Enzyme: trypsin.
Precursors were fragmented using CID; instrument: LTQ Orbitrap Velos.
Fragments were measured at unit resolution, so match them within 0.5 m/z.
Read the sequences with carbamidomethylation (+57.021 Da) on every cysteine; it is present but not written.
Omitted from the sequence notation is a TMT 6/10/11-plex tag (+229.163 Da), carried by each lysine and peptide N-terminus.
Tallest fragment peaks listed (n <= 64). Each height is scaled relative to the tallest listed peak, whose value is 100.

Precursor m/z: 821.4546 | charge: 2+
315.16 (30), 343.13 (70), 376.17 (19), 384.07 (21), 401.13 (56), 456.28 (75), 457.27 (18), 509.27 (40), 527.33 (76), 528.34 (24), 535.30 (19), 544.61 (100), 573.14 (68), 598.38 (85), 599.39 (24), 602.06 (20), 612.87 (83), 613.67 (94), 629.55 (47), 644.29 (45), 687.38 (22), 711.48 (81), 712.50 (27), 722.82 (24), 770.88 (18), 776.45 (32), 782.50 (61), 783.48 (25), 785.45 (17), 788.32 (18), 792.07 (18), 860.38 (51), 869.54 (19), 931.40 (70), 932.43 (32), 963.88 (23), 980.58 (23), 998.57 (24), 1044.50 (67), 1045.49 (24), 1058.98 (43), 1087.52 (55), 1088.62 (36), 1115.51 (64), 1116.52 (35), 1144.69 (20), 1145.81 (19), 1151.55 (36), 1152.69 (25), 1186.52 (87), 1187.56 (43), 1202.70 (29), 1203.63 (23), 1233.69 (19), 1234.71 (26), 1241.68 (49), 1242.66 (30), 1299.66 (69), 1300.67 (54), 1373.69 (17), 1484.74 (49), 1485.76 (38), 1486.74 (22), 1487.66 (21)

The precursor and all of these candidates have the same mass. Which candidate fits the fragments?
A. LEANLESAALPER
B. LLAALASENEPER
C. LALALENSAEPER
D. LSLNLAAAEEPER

LLAALASENEPER, choice B. Counting the matched b and y ions gives 5 for A, 17 for B, 10 for C and 5 for D.

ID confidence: 99%
Ion assignments: 315.16 [a(1)] | 343.13 [b(1)] | 384.07 [y(3)-NH3] | 401.13 [y(3)] | 456.28 [b(2)] | 457.27 [b(2) isotope] | 509.27 [b(3)-H2O] | 527.33 [b(3)] | 528.34 [b(3) isotope] | 598.38 [b(4)] | 599.39 [b(4) isotope] | 644.29 [y(5)] | 711.48 [b(5)] | 712.50 [b(5) isotope] | 782.50 [b(6)] | 783.48 [b(6) isotope] | 860.38 [y(7)] | 869.54 [b(7)] | 931.40 [y(8)] | 932.43 [y(8) isotope] | 980.58 [b(8)-H2O] | 998.57 [b(8)] | 1044.50 [y(9)] | 1045.49 [y(9) isotope] | 1115.51 [y(10)] | 1116.52 [y(10) isotope] | 1186.52 [y(11)] | 1187.56 [y(11) isotope] | 1241.68 [b(10)] | 1242.66 [b(10) isotope] | 1299.66 [y(12)] | 1300.67 [y(12) isotope]